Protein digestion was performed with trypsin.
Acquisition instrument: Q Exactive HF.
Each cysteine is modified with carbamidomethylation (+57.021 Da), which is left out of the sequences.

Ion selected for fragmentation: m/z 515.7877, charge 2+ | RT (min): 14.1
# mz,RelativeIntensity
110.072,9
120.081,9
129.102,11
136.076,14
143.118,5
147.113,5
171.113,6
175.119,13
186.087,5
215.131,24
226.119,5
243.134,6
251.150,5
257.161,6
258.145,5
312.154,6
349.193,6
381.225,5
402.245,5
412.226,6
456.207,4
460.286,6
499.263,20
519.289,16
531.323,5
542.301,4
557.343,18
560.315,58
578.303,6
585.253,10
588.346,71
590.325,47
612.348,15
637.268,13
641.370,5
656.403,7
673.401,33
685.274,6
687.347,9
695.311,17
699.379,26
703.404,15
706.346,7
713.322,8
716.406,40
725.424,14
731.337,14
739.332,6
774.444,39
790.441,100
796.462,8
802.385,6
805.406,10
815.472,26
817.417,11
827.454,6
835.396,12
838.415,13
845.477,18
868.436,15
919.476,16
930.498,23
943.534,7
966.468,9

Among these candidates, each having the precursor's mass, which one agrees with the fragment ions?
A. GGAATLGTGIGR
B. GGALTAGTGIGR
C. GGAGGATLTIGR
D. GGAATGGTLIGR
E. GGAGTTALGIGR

The answer is A. b and y ions with a match: 7 for A, 5 for B, 3 for C, 5 for D and 4 for E.

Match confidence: high, 95%
Fragment ions: 560.315 (y6); 774.444 (y8); 673.401 (y7); 845.477 (y9); 175.119 (y1); 186.087 (b3); 402.245 (y4); 542.301 (y6-H2O)